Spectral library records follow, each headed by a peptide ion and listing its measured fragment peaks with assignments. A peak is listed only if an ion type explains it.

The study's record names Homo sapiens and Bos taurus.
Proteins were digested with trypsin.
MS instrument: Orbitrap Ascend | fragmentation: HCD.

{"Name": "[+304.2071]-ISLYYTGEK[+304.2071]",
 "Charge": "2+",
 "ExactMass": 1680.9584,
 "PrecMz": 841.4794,
 "MZ": [305.212,390.300,418.292,451.316,505.327,618.411,637.389,781.473,832.980,901.490,1264.667],
 "i": [70,36,100,59,29,52,47,46,36,55,53],
 "ann": ["tag ion","a1","b1","y1","b2","b3","y3","b4","precursor-NH3++","y5","y8"]}
ID confidence: secure, 99%

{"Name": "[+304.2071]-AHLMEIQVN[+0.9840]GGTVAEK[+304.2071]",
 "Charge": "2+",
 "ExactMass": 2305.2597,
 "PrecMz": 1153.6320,
 "MZ": [305.214,376.249,451.316,485.313,513.307,626.387,651.396,757.430,965.545,999.558,1080.580,1145.120,1179.649,1420.782],
 "i": [20,42,65,23,49,48,41,31,100,39,67,48,22,22],
 "ann": ["tag ion","b1","y1","a2","b2","b3","y3","b4","y7","b6","y8","precursor-NH3++","y9","y11"]}
ID confidence: secure, 98%